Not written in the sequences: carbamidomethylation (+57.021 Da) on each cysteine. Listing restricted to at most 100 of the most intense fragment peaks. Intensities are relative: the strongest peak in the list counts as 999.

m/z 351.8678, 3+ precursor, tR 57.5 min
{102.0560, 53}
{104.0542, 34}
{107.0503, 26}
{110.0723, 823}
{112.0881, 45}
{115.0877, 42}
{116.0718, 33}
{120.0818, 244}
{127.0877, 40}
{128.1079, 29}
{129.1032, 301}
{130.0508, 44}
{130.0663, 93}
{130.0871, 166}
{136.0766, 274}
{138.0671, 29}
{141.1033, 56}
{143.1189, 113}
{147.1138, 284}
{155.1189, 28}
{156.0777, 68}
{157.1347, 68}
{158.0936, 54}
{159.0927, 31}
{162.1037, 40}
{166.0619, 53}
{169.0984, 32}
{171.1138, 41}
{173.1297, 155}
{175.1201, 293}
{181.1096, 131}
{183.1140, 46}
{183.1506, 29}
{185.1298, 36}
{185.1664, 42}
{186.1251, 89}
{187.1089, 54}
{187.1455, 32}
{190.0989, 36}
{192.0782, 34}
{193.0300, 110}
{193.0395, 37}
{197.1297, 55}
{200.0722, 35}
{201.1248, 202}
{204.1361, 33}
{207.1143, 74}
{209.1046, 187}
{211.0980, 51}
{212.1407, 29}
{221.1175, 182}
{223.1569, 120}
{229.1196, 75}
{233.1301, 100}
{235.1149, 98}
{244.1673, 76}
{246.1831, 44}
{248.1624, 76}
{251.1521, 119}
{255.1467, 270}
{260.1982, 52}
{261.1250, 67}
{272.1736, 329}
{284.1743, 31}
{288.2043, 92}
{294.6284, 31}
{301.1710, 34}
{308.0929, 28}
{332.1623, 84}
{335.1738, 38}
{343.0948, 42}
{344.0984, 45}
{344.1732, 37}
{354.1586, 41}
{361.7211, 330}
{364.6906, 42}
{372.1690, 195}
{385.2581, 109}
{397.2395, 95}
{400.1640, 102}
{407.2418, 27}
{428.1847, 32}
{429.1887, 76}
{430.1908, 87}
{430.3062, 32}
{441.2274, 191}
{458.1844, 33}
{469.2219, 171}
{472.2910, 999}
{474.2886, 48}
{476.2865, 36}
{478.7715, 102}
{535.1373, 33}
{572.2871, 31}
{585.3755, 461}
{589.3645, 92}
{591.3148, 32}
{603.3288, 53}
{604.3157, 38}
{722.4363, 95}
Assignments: 175.1201 [y1 +R], 272.1736 [y2 +P], 385.2581 [y3 +I], 472.2910 [y4 +S], 585.3755 [y5 +I], 722.4363 [y6 +H], 361.7211 [y6++], 397.2395 [y7++ +A], 478.7715 [y8++ +Y], 261.1250 [b2 +PY], 332.1623 [b3 +A], 469.2219 [b4 +H], 235.1149 [b4++], 335.1738 [b6++ +IS], 158.0936 [y1-NH3], 255.1467 [y2-NH3], 233.1301 [a2], 441.2274 [a4], 173.1297 [int. IS-CO], 181.1096 [int. AH-CO], 183.1140 [int. IS-H2O], 201.1248 [int. IS], 209.1046 [int. AH], 223.1569 [int. HI-CO], 251.1521 [int. HI], 372.1690 [int. YAH], 110.0723 [immonium H], 112.0881 [immonium R-NH3], 136.0766 [immonium Y]
Peptide call: PYAHISIPR, 0.99
Chemical formula: C49H76N14O12
Monoisotopic mass: 1052.5767 Da
Precursor error: +4.6 ppm
Protein match: Cysteine-rich tail protein 1 (CYSRT1, A8MQ03)
Organism: Homo sapiens
Observed mass: 1052.582 Da

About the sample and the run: The origin of the sample is Homo sapiens. Sample details: material: saliva; clinical group: healthy; fraction: 2. Ions fragmented via HCD.